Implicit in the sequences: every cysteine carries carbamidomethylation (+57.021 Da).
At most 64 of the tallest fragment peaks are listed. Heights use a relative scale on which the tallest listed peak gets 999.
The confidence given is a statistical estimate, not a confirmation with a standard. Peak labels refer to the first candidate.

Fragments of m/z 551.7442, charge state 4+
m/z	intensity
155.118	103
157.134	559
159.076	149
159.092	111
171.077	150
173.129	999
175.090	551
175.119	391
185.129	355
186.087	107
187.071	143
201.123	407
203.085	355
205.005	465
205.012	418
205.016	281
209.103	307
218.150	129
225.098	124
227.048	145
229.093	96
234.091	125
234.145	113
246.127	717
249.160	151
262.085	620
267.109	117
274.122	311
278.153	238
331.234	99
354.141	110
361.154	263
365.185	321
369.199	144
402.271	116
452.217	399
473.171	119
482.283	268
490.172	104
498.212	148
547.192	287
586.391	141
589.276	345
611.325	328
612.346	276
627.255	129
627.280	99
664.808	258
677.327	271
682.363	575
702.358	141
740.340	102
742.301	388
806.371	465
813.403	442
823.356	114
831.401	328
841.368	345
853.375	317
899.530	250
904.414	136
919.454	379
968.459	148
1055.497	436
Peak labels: a2 (234.091); b2 (262.085); y2 (278.153); SHE internal (354.141); SIC internal (361.154); y3 (365.185); y4 (452.217); b4 (490.172); CLSH internal (498.212); b5 (547.192); y5 (589.276); y11++ (664.808); y6 (702.358); y7 (831.401); y8 (968.459); y9 (1055.497)
Assignment: TCNNGESICLSHEIHSSMK (0.99)
Monoisotopic mass: 2202.9456 Da | Intensity explained: 24% | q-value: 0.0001 | Precursor neutral mass: 2202.948 Da

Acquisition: Proteins were digested with trypsin. The instrument was Q Exactive.